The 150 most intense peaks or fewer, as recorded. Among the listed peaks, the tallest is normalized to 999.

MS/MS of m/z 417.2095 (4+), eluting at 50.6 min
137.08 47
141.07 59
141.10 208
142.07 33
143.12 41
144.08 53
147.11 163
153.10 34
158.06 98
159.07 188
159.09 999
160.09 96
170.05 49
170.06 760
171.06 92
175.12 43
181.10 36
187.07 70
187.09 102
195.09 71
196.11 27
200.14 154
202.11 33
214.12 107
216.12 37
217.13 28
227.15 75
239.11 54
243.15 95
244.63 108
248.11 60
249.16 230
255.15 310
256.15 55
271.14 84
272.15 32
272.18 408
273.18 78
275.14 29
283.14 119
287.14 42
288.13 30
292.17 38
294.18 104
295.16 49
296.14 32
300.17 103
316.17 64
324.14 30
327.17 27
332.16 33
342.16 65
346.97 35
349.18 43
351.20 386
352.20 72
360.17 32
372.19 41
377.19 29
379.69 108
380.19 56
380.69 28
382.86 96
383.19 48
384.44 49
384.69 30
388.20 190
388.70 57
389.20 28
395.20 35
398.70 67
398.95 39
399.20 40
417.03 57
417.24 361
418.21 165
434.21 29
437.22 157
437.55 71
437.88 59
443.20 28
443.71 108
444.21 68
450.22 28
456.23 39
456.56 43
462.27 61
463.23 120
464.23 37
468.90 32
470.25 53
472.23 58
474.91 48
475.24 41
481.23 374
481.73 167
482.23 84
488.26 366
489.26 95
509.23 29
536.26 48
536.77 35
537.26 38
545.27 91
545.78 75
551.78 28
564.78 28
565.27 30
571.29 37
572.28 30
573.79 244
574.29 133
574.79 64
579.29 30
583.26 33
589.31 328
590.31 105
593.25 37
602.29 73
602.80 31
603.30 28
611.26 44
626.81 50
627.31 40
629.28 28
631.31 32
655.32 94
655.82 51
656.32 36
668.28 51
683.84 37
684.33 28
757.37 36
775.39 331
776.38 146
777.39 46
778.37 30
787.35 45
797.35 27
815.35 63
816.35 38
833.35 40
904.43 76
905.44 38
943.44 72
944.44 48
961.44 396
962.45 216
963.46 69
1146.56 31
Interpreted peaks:
mz,ion
159.09,immonium W
272.18,a2
961.44,y8
351.20,y3
481.23,y8++
488.26,y4
775.39,y6
589.31,y5
962.45,y8 M+1
388.20,y6++
159.07,internal-GE-CO
481.73,y8++ M+1
147.11,y1
437.22,b6-H2O++
776.38,y6 M+1
463.23,b3
244.63,y4++
443.71,y7-H2O++
379.69,y6-NH3++
590.31,y5 M+1
294.18,y2
300.17,b2
160.09,immonium W M+1
489.26,y4 M+1
482.23,y8++ M+2
273.18,a2 M+1
904.43,y7
602.29,y9++
943.44,y8-H2O
352.20,y3 M+1
195.09,internal-HG
187.07,internal-GE
963.46,y8 M+2
444.21,y7-H2O++ M+1
342.16,internal-HGF
472.23,y8-H2O++
388.70,y6++ M+1
380.19,y6-NH3++ M+1
239.11,internal-TH
470.25,y4-H2O
295.16,y5++
944.44,y8-H2O M+1
777.39,y6 M+2
456.56,y10+++ M+1
456.23,y10+++
905.44,y7 M+1
464.23,b3 M+1
571.29,y5-H2O
757.37,y6-H2O
296.14,internal-THG
602.80,y9++ M+1
572.28,y5-NH3
288.13,internal-WT
603.30,y9++ M+2
389.20,y6++ M+2
380.69,y6-NH3++ M+2
443.20,internal-THGF
First choice: WLYK[GG]GEWTHGFK - very strong
Chemical formula: C81H108N20O19; Mass error: -0.6 ppm; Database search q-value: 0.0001; Taxon: Mus musculus

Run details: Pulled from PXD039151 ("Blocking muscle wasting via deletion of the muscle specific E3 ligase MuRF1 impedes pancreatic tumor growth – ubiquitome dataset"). The sample under study is from Mus musculus. The study asks whether the muscle-specific E3 ubiquitin ligase MuRF1 is required for muscle wasting caused by pancreatic cancer. Wild-type and MuRF1 knockout mice received orthotopic KPC pancreatic tumor cells or saline (sham), and tibialis anterior muscles were collected over tumor progression. This dataset covers the ubiquitinome, measured on pooled muscle samples per group. Conditions of this sample: material: tibialis anterior muscle (pooled); extract: diGly (K-ε-GG) ubiquitin remnant peptide enrichment. The digestion used trypsin. The instrument was Orbitrap Fusion Lumos, and the fragmentation method was HCD.